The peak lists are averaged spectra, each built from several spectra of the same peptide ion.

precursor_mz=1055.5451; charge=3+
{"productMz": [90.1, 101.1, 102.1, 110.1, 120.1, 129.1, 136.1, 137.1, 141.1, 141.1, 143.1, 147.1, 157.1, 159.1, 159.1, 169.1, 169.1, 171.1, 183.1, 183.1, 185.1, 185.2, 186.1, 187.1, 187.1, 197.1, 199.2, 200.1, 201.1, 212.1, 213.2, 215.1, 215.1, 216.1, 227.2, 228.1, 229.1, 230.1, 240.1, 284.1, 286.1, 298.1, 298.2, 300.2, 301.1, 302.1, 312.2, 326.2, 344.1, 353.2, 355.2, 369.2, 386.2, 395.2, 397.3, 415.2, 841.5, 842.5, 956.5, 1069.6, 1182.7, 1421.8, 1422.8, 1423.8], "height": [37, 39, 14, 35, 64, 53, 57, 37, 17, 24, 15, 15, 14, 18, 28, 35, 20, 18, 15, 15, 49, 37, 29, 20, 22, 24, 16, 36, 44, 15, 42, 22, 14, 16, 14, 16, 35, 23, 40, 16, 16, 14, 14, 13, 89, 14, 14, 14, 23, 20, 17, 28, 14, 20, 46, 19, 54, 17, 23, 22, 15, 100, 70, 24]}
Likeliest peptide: [Succinyl]-SQAIEGLVKANDIDVPAALIDSEIDVLR[Succinyl]
Match confidence: 0.50
Assignments: 298.2 [b2-H2O], 369.2 [b3-H2O], 1421.8 [b13-H2O], 1422.8 [b13-H2O M+1]

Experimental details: In terms of species, the sample is from Escherichia coli. MS2 fragmentation method: HCD. MS2 resolution: low (0.5 m/z tolerance).